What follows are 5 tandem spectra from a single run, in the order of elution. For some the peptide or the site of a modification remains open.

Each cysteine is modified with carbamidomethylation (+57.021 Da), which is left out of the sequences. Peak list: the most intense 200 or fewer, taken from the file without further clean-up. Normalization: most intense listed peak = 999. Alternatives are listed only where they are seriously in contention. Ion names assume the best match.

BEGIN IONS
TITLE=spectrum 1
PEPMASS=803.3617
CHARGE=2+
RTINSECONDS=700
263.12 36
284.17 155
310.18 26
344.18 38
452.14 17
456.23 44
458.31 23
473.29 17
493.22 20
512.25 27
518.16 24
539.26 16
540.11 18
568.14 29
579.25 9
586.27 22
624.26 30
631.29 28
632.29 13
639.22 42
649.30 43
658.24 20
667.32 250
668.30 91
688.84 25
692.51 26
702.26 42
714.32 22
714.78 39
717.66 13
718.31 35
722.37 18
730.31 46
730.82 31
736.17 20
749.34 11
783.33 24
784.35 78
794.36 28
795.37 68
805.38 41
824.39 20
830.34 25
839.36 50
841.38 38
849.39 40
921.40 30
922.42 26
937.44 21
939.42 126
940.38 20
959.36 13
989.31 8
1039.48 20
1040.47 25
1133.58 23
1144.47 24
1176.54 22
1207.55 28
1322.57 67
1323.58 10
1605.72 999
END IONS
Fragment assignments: y(2) 284.17; y(4) 456.23; y(12)²⁺ 632.29; y(6) 667.32; b(7) 668.30; b(15)²⁺ 730.31; b(8)-H2O 749.34; parent-H2O²⁺ 794.36; b(9) 824.39; y(8) 839.36; b(10)-H2O 921.40; b(10) 939.42; y(10) 1039.48; y(10) 13C 1040.47; y(11) 1176.54; b(13) 1207.55; b(14) 1322.57; b(14) 13C 1323.58; parent 1605.72
Ranking:
1) AAAESHTVGDPNGN[+0.9840]HK - 0.90
2) AAAESHTVGDPN[+0.9840]GNHK - 0.05
Error: -5.6 ppm | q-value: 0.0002 | Taxon: Caulobacter vibrioides | Precursor neutral mass: 1604.709 Da | Order not fixed by the main ion series: A1-E4, P11-N12

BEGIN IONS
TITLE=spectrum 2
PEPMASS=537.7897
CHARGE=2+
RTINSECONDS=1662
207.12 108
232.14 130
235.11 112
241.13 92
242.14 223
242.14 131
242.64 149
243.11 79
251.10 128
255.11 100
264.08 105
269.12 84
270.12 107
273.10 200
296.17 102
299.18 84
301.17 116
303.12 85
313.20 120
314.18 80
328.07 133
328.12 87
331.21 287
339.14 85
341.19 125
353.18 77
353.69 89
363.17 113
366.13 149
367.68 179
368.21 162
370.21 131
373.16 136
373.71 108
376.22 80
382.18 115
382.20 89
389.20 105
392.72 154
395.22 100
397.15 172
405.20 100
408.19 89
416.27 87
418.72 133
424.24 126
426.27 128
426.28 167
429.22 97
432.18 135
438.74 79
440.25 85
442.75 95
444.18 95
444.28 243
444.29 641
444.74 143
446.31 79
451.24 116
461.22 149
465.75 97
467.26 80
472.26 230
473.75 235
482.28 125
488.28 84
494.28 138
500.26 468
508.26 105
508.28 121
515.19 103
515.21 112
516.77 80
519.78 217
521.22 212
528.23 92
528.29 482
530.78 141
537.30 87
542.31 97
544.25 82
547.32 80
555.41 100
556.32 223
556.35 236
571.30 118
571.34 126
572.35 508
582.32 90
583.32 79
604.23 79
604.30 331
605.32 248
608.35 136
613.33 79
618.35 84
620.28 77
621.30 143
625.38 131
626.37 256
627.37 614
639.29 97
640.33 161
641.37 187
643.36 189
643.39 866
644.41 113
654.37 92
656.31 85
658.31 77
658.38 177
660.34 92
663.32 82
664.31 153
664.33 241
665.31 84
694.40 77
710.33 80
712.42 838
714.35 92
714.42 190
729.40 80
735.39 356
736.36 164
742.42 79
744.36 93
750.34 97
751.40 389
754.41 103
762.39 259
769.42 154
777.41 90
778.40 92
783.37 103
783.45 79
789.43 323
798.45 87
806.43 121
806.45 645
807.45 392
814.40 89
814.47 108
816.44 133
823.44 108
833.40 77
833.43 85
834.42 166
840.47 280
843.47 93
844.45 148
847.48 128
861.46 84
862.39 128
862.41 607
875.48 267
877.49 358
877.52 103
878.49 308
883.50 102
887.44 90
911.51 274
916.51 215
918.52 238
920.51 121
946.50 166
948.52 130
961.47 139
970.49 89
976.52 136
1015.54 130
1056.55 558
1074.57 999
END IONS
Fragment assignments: none
Ranking: unknown
Precursor neutral mass: 1073.565 Da

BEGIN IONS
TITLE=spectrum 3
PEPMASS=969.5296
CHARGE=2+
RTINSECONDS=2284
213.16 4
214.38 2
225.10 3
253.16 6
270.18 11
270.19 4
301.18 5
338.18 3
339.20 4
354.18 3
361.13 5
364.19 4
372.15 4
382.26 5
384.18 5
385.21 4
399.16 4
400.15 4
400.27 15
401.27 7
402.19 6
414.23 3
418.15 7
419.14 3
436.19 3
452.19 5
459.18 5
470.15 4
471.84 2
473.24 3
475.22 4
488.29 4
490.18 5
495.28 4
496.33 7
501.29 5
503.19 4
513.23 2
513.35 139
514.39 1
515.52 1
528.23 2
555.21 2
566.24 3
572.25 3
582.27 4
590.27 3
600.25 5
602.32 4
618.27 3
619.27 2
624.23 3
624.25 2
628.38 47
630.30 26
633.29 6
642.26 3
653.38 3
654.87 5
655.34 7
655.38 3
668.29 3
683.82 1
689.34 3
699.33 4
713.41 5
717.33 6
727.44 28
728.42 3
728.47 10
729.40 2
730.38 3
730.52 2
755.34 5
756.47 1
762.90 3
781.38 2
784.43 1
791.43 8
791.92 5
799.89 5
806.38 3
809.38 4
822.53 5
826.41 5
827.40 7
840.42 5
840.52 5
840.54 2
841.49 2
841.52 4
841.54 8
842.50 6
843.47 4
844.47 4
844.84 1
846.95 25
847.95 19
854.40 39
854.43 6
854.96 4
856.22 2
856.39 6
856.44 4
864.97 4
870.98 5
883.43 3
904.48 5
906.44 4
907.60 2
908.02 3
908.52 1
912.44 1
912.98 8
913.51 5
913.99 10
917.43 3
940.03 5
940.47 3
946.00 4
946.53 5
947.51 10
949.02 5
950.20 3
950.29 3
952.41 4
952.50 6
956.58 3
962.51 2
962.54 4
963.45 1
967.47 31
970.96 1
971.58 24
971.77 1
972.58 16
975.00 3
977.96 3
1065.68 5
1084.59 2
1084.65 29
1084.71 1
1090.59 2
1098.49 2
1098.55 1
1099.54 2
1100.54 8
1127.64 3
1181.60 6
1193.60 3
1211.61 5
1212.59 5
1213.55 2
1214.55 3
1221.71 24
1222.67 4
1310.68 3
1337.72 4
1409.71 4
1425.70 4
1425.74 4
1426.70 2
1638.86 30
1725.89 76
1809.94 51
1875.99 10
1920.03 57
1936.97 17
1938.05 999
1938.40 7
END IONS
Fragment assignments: b(2) 213.16; internal SHL 338.18; b(4)-H2O 339.20; y(3)-H2O 382.26; y(3) 400.27; y(3) 13C 401.27; b(5) 414.23; y(4)-NH3 496.33; y(4) 513.35; y(5) 628.38; b(7) 630.30; y(11)²⁺ 654.87; a(8) 689.34; b(8)-H2O 699.33; b(8) 717.33; y(6) 727.44; y(13)²⁺ 762.90; y(14)²⁺ 791.43; y(14)²⁺ 13C 791.92; y(7)-H2O 822.53; y(7) 840.52; y(7) 13C 841.52; b(9) 854.40; y(17)-NH3²⁺ 904.48; y(17)²⁺ 912.98; b(10) 967.47; y(8) 971.58; y(8) 13C 972.58; y(9) 1084.65; b(12)-H2O 1193.60; b(12) 1211.61; y(10) 1221.71; b(13) 1310.68; b(14) 1425.70; b(14) 13C 1426.70; y(15) 1638.86; y(16) 1725.89; parent 1938.05
Ranking:
1) IVSGGTDSHLMLVDLRPK - 0.99
Error: +2.2 ppm | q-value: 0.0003 | Taxon: Caulobacter vibrioides | Precursor neutral mass: 1937.045 Da | Order not fixed by the main ion series: T6-D7, R16-K18

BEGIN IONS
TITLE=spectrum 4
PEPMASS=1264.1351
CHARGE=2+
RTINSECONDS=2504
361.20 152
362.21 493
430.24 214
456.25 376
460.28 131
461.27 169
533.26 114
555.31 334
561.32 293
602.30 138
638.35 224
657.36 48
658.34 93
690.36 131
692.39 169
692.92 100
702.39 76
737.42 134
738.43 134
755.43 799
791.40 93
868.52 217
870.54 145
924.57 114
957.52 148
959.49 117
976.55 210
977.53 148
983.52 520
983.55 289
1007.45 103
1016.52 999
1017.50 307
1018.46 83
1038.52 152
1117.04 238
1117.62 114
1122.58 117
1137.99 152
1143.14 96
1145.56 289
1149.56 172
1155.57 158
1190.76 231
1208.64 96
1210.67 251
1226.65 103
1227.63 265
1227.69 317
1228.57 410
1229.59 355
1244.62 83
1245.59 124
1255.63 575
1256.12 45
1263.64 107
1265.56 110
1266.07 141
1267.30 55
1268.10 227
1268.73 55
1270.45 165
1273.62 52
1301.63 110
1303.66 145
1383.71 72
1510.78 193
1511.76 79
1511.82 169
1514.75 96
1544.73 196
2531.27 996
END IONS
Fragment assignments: y(2) 361.20; b(5) 456.25; y(3) 460.28; b(6) 555.31; y(4) 561.32; b(7)-H2O 638.35; y(5) 690.36; b(8)-H2O 737.42; b(8) 755.43; y(6) 791.40; b(9) 868.52; b(10) 983.55; y(8) 1016.52; y(9) 1145.56; y(22)-NH3²⁺ 1149.56; b(12) 1155.57; b(13)-H2O 1208.64; y(10) 1244.62; parent-NH3²⁺ 1255.63; parent-NH3²⁺ 13C 1256.12; y(11) 1301.63; b(16) 1511.76; y(14) 1544.73
Ranking:
1) VLDGAVTVLDGN[+0.9840]AGVEPQTETVWR - 0.95
Error: -1.8 ppm | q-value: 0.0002 | Taxon: Caulobacter vibrioides | Precursor neutral mass: 2526.256 Da | Order not fixed by the main ion series: V1-A5, T7-V8, G11-N12, P17-Q18, W23-R24

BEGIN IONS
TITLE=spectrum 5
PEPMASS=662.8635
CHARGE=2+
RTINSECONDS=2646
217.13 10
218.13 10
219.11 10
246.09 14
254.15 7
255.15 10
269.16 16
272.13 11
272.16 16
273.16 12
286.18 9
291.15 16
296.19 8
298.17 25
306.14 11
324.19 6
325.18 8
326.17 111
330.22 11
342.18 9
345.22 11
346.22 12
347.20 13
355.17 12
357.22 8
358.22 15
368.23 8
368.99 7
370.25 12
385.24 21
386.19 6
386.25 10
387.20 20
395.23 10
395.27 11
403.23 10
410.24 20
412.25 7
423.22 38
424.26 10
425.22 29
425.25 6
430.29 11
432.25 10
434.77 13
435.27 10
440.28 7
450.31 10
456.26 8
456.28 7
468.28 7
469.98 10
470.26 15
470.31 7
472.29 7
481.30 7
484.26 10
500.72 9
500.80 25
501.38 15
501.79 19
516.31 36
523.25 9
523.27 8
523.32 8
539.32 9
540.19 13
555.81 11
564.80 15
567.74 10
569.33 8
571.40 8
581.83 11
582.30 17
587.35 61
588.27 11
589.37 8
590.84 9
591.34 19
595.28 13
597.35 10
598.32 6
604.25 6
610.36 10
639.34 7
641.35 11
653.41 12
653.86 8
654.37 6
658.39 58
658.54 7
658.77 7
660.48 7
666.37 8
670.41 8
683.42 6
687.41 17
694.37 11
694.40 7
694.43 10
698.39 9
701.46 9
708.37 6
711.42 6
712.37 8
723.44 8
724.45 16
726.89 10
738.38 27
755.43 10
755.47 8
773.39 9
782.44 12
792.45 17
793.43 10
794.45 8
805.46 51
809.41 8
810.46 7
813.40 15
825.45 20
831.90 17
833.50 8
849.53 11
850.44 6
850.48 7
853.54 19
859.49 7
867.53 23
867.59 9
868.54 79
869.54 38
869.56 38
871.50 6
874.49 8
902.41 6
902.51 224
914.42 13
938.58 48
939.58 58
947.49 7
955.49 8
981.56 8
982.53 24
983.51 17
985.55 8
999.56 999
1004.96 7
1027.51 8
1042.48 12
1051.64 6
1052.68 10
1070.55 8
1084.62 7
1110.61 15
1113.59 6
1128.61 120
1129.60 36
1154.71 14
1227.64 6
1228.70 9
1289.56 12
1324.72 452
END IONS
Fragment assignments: internal FA 219.11; a(3) 298.17; b(3) 326.17; internal PPF 342.18; a(4) 395.23; y(3) 403.23; b(4) 423.22; internal PPFAA 484.26; y(4) 516.31; y(10)²⁺ 564.80; y(5) 587.35; y(6)-NH3 641.35; parent-H2O²⁺ 653.86; parent-H2O²⁺ 13C 654.37; y(6) 658.39; b(7) 738.38; y(7) 805.46; b(8) 809.41; y(8) 902.51; y(9)-H2O 981.56; y(9)-NH3 982.53; y(9) 999.56; y(10)-H2O 1110.61; y(10) 1128.61; parent 1324.72
Ranking:
1) PVEPPFAAILDR - 0.99
Error: -4.7 ppm | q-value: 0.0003 | Taxon: Caulobacter vibrioides | Precursor neutral mass: 1323.712 Da | Order not fixed by the main ion series: P1-V2, L10-R12

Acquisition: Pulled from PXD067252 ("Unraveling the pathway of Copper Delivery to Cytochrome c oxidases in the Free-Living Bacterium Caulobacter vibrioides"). Organism(s): Caulobacter vibrioides NA1000. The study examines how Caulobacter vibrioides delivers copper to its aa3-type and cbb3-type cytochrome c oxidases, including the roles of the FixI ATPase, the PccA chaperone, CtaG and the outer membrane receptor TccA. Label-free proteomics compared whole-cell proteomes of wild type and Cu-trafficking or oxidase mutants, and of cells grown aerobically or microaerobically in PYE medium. Conditions of this sample: strain: NA1000; material: whole cells. The sample was digested using trypsin. For these measurements the instrument was timsTOF Pro.